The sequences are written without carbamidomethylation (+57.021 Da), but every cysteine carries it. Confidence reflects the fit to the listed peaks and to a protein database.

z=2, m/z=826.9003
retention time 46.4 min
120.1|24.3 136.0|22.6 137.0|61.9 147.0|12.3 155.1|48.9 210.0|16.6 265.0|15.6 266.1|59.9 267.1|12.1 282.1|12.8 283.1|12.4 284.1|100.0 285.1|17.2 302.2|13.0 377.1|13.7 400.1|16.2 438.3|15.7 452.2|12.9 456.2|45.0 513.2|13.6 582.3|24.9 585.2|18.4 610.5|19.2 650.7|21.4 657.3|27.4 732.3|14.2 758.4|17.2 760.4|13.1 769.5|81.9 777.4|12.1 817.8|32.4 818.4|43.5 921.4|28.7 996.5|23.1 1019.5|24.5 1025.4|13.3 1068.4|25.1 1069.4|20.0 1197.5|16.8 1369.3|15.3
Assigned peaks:
155.1 → y1+
284.1 → y2+
456.2 → y4+
585.2 → y5+
732.3 → y6+
996.5 → y8+
769.5 → y12++
282.1 → b2+
657.3 → b5+
758.4 → b6+
921.4 → b7+
1068.4 → b8+
1197.5 → b9+
137.0 → y1-H2O+
760.4 → y12-H2O++
265.0 → b2-NH3+
377.1 → b3-H2O+
817.8 → prec-H2O++
120.1 → immonium F
136.0 → immonium Y
1069.4 → b8+ isotope
Matches:
1) DR(+10)LYVTYFEGDEK(+8): 99%
Mods: a heavy SILAC label on R2 and a heavy SILAC label on K13
Elemental formula: C62[13C]12H107N11[15N]6O25
Theoretical neutral mass: 1651.7849 Da
Precursor error: +0.7 ppm
Share of listed intensity explained: 64%
Cleavages seen: 9 of 12
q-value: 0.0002
Protein's organism: Saccharomyces cerevisiae
Precursor neutral mass: 1651.786 Da

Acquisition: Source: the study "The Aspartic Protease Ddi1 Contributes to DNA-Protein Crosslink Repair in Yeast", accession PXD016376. Source organism: Saccharomyces cerevisiae. Recorded for this sample: material: chromatin fraction. The digest was prepared with trypsin. Spectra were recorded on Orbitrap Fusion using HCD fragmentation. Fragment m/z values are accurate only to about 0.5.